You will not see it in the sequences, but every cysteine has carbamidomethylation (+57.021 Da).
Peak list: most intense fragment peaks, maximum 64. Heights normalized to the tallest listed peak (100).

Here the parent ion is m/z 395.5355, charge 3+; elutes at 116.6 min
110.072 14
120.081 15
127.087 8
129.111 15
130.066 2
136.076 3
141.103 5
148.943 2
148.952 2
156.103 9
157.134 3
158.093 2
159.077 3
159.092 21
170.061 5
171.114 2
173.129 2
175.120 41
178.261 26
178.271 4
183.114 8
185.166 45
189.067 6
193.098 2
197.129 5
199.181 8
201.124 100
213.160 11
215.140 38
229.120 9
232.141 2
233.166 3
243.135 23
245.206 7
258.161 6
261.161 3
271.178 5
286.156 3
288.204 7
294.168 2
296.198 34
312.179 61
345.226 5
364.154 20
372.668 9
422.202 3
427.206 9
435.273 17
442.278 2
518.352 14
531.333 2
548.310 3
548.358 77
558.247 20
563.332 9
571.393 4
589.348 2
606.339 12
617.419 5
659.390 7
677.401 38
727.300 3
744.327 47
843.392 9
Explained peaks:
m/z 175.120: y1
m/z 312.179: y2
m/z 427.206: y3
m/z 558.247: y4
m/z 744.327: y5
m/z 372.668: y5^2
m/z 843.392: y6
m/z 422.202: y6^2
m/z 229.120: b2
m/z 158.093: y1-NH3
m/z 294.168: y2-H2O
m/z 727.300: y5-NH3
m/z 364.154: y5-NH3^2
m/z 201.124: a2
m/z 185.166: int. IV-CO
m/z 213.160: int. IV
m/z 258.161: int. VW-CO
m/z 286.156: int. VW
m/z 110.072: imm. H
m/z 159.092: imm. W
Rank 1: DIIVWMDHR, very strong, 99%
PTMs: none
Calculated mass: 1183.5808 Da
Bonds covered: 7 of 8
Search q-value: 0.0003
Protein match: L-ribulokinase protein (rtlK, Q2K6L9)
Taxon: Rhizobium etli
Observed mass: 1183.585 Da
Order not shown by the fragments: D1-I2

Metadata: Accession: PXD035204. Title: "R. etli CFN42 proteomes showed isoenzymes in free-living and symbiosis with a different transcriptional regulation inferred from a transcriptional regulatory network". The sample originates from Rhizobium etli CFN 42. Experimental condition: strain: CFN42; material: bacteroids from root nodules; setting: symbiosis with Phaseolus vulgaris; time: 18 days post-inoculation. The sample was digested using trypsin. The mass spectrometer used was LTQ, with HCD as the fragmentation method.